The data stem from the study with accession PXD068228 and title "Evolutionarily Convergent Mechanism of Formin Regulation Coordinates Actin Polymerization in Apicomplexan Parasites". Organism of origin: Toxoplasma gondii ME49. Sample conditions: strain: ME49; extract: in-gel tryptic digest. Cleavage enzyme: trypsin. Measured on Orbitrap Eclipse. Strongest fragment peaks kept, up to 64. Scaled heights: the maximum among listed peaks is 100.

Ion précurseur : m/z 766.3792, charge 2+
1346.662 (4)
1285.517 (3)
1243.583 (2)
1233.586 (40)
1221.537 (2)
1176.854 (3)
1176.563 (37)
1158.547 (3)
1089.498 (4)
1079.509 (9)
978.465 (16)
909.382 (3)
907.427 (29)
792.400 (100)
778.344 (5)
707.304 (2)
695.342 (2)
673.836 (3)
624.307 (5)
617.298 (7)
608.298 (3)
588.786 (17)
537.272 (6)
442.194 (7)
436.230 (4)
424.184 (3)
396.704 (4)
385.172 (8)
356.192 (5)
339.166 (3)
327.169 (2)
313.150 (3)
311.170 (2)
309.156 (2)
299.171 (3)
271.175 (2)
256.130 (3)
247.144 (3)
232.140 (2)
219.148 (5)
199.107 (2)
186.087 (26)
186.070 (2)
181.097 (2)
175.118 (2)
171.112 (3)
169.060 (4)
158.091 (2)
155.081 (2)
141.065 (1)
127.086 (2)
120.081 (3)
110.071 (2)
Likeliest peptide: ANIGPTADPASTGFGR
Reliability: high
Chemical formula: C65H102N20O23 | Monoisotopic mass: 1530.7427 Da | Precursor mass error: +0.8 ppm | Share of listed intensity explained: 86% | Protein match: Uncharacterized protein (TGME49_262935, S8GD01) | Location: 531-546 | Taxon: Toxoplasma gondii | Measured neutral mass: 1530.744 Da | Order not shown by the fragments: A1-N2, G13-F14
Fragment ions:
792.400 y8
1233.586 y13
1176.563 y12
907.427 y9
186.087 b2
588.786 y12++
978.465 y10
1079.509 y11
385.172 int PTAD
617.298 y13++
537.272 y5
356.192 b4
624.307 y6
169.060 b2-NH3
396.704 y8++
436.230 y4
1346.662 y14
608.298 b7-NH3
120.081 imm. F
256.130 int GPT
299.171 b3
1158.547 y12-H2O
673.836 y14++
339.166 b4-NH3
171.112 int IG
695.342 y7
175.118 y1
181.097 int PT-H2O
232.140 y2
155.081 int GP
127.086 int GP-CO
271.175 a3
199.107 int PT
158.091 a2
Probably mixed in: FVASAM[Oxidation]MAGC[Carbamidomethyl]DDLK (2+, m/z 766.33): b2 247.144, y6 707.304, y7 778.344, y8 909.382, y12 1285.517